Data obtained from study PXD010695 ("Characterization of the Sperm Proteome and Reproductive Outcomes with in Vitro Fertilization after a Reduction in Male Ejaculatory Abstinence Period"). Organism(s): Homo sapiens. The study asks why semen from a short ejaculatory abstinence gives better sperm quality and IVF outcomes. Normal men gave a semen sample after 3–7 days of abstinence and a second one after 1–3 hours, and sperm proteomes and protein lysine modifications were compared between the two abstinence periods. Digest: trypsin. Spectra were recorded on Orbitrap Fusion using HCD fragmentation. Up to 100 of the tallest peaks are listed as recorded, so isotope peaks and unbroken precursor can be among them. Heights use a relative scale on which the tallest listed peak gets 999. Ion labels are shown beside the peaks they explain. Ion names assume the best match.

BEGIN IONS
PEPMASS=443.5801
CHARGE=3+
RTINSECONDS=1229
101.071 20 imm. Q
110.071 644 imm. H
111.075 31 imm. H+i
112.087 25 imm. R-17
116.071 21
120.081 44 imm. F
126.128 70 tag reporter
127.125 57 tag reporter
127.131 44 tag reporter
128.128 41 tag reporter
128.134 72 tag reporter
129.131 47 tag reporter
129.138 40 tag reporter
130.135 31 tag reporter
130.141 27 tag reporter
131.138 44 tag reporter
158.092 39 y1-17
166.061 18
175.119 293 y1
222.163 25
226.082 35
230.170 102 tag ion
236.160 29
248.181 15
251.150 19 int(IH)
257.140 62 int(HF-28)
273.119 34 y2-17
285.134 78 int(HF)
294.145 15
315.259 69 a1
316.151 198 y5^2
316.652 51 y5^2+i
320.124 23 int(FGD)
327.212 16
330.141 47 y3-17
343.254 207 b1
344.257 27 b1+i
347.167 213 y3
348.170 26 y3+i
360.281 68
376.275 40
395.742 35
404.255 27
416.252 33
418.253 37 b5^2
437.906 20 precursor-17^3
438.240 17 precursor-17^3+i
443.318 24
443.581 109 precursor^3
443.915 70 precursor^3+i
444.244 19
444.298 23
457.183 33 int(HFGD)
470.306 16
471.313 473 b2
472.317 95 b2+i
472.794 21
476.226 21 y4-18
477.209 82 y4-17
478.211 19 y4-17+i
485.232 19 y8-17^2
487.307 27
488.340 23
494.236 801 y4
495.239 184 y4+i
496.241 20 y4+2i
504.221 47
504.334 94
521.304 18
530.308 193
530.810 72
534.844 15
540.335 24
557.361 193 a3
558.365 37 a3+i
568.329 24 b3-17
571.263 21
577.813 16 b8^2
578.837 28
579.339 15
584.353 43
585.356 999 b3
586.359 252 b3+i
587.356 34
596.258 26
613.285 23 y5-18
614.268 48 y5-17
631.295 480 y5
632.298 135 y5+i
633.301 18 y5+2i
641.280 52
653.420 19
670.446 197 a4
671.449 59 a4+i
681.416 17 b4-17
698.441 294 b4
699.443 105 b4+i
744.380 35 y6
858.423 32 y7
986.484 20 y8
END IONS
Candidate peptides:
  (tmt)-IQNIHFGDR: 99%
Modified residues: a TMT 6/10/11-plex tag on the N-terminus
Molecular formula: C56[13C]4H94N17[15N]O16
Calculated monoisotopic mass: 1327.7200 Da
Mass error: -1.1 ppm
Bond coverage: 7 of 8
Source protein: BPI fold-containing family A member 3 (BPIFA3, Q9BQP9)
Observed mass: 1327.718 Da
Residues whose order the peaks leave open: G7-D8